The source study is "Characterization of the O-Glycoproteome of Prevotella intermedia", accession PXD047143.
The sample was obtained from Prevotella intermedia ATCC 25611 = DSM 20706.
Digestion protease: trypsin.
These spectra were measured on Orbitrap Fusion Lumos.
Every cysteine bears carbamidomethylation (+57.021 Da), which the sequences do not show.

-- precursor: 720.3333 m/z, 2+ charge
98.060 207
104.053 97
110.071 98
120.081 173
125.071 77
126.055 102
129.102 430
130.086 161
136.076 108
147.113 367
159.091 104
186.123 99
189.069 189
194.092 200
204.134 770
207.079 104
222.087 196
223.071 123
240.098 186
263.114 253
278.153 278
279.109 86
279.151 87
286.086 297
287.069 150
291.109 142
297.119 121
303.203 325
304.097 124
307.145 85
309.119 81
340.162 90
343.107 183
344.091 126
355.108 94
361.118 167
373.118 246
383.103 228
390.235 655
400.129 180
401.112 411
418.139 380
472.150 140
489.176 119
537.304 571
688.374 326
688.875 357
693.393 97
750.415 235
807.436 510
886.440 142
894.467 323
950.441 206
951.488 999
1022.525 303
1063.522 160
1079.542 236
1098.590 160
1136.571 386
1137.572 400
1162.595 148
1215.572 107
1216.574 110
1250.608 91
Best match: [Acetyl]-M[Oxidation]NGGAGSGGGVFSVGK
Assignment confidence: 65%
Observed mass: 1438.652 Da
Labelled peaks: 104.05 is imm. M, 120.08 is imm. F, 129.10 is y(1)-H2O, 130.09 is y(1)-NH3, 147.11 is y(1), 186.12 is y(2)-H2O, 204.13 is y(2), 240.10 is b(2)-CH4SO, 286.09 is b(2)-H2O, 287.07 is b(2)-NH3, 297.12 is b(3)-CH4SO, 303.20 is y(3), 304.10 is b(2), 343.11 is b(3)-H2O, 344.09 is b(3)-NH3, 361.12 is b(3), 390.24 is y(4), 400.13 is b(4)-H2O, 401.11 is b(4)-NH3, 418.14 is b(4), 472.15 is b(5)-NH3, 489.18 is b(5), 537.30 is y(5), 693.39 is y(7), 750.42 is y(8), 807.44 is y(9), 894.47 is y(10), 951.49 is y(11), 1022.53 is y(12), 1079.54 is y(13), 1136.57 is y(14), 1137.57 is y(14)+i, 1250.61 is y(15)